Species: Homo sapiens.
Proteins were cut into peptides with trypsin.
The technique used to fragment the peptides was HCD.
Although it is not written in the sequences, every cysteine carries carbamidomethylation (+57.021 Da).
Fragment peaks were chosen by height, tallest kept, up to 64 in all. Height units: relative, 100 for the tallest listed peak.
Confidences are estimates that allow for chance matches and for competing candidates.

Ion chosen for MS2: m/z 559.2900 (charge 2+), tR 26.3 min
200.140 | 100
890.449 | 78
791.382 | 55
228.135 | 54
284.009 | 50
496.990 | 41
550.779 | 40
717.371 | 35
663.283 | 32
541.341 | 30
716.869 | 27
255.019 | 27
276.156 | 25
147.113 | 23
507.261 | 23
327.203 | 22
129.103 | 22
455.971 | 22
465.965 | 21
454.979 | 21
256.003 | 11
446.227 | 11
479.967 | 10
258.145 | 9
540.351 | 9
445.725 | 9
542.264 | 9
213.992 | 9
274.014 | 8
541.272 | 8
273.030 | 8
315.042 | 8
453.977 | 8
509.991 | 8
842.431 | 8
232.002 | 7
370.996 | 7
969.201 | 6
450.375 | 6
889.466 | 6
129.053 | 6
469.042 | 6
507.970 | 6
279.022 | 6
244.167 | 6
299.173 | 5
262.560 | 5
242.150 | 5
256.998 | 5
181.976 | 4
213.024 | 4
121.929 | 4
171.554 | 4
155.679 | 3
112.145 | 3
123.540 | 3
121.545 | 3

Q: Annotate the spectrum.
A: y1 +K (147.113), y2 +E (276.156), y5 +EEQ[Deamidated] (663.283), y6 +K (791.382), y7 +V (890.449), y7^2+ (445.725), b2 +NL (228.135), b3 +V (327.203), b7 (842.431), y1-18 (129.103), y2-18 (258.145), a2 (200.140), precursor-17^2+ (550.779)

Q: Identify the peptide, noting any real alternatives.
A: NLVKEEQ[Deamidated]EK
Estimated confidence: confident, 99%
Alternative assignments: n/a

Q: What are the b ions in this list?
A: b2, b3 and b7.

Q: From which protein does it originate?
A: ADP-ribosylation factor-binding protein GGA2 (GGA2, Q9UJY4), residues 216 to 224.

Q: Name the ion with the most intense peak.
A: At m/z 200.140 the ion is a2, which denotes the first 2 residues (NL), charge 1+, minus CO.